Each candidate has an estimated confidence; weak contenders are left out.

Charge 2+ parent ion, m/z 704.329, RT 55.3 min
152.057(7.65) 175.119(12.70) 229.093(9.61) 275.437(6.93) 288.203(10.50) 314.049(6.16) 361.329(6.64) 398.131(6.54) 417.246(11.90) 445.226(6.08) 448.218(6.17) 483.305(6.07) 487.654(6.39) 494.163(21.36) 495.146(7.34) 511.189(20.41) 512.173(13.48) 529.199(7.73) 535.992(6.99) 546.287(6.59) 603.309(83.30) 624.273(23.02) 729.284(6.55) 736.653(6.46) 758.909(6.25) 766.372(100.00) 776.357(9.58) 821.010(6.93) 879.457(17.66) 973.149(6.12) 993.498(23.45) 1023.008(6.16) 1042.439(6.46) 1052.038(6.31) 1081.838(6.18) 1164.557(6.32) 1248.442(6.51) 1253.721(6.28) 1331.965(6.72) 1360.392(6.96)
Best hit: EGGGNNLYGEELR (high)
Modifications: none; Formula: C58H90N18O23; Theoretical neutral mass: 1406.6426 Da; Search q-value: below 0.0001; From protein: Glutathione synthetase (CHLRE_17g708800v5, A0A2K3CPI0); Protein's organism: Chlamydomonas reinhardtii; Precursor neutral mass: 1406.643 Da; Residues the ladder does not order: E1-G3, G4-N5
Peaks accounted for: 175.119 y1, 229.093 int NN, 288.203 y2, 398.131 b5-NH3, 417.246 y3, 448.218 int NLYG, 511.189 b6-H2O, 512.173 b6-NH3, 529.199 b6, 546.287 y4, 603.309 y5, 624.273 b7-H2O, 766.372 y6, 879.457 y7, 993.498 y8, 1164.557 y10

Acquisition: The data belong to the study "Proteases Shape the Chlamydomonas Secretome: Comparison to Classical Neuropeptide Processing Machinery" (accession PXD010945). The sample under study is from Chlamydomonas reinhardtii. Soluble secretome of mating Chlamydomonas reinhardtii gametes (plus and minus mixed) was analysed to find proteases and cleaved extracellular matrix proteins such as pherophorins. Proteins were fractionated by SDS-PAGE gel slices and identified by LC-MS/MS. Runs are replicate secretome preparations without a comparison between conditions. Soluble mating secretome separated by SDS-PAGE, gel slices in-gel digested with trypsin; nanoUPLC C18 reversed-phase, 3-35% acetonitrile gradient, Orbitrap Fusion DDA; Mascot search. Recorded for this sample: material: soluble secretome of mating gametes; extract: SDS-PAGE gel slice, tryptic digest. The digest was prepared with trypsin. Spectra from Orbitrap Fusion.